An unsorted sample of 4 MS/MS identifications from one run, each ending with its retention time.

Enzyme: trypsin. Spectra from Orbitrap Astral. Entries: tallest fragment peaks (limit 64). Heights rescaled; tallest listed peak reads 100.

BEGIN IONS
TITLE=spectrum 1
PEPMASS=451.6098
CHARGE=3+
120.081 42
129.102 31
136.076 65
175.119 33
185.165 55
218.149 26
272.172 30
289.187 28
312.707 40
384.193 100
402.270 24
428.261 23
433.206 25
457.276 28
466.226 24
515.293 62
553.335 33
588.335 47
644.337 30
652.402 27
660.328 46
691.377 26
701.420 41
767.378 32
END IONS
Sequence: VLKDPVLADIAAK (99%)
Identified fragments: y1-H2O (129.102), a2 (185.165), y2 (218.149), y3 (289.187), y4 (402.270), b5 (553.335), y6 (588.335), b6 (652.402), y7 (701.420)
Elution time: 24.0 minutes

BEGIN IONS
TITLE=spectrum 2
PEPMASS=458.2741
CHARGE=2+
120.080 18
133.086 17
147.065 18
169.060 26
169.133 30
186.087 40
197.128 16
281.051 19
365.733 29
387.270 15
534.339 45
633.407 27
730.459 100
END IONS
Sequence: GQPVFIVR (95%)
Identified fragments: imm. F (120.080), b2-NH3 (169.060), internal PV-CO (169.133), b2 (186.087), internal PV (197.128), y6++ (365.733), y3 (387.270), y4 (534.339), y5 (633.407), y6 (730.459)
Elution time: 22.7 minutes

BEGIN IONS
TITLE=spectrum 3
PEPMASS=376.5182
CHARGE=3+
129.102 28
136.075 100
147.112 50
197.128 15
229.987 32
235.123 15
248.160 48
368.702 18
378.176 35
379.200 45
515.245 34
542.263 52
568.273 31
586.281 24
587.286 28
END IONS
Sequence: KDVDGAYMTK (99%)
Identified fragments: y1-H2O (129.102), imm. Y (136.075), y1 (147.112), y2 (248.160), y3 (379.200), b5 (515.245), y4 (542.263), b6-H2O (568.273), b6 (586.281)
Elution time: 11.9 minutes

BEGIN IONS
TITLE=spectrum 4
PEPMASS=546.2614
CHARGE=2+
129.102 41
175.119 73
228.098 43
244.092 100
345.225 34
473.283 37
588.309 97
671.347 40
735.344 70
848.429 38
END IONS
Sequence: AGDLM(+15.99)DQAVR (99%)
Identified fragments: y1 (175.119), b3 (244.092), y3 (345.225), y4 (473.283), y5 (588.309), y6-CH4SO (671.347), y6 (735.344), y7 (848.429)
Elution time: 13.0 minutes